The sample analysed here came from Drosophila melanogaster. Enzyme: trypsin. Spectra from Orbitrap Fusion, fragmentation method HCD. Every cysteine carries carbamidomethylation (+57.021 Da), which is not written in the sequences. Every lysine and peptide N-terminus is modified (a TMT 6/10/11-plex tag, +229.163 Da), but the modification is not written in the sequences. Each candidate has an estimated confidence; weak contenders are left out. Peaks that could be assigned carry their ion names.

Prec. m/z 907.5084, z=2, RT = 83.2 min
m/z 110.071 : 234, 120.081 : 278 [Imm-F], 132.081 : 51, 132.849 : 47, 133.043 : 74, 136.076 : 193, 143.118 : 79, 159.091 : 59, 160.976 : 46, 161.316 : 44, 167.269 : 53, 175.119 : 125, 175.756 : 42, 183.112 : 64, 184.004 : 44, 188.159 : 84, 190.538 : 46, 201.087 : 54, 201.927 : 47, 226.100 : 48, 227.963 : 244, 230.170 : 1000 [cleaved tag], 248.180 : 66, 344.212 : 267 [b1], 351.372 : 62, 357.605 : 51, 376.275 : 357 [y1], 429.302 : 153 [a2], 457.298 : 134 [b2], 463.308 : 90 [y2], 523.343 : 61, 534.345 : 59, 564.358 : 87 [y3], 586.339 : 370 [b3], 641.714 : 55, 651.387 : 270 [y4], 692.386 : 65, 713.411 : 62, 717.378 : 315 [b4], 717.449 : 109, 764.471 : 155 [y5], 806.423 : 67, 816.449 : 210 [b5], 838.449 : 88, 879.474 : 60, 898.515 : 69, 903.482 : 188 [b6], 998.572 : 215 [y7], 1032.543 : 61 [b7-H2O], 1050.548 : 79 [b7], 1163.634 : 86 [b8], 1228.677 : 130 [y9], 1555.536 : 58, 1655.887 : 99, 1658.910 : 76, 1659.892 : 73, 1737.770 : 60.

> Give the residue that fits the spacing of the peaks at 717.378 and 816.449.
The residue mass of valine (V) is 99.068, which matches the gap of 99.071.

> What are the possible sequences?
NLEMVSFLSTSK
Confidence in the match: 99%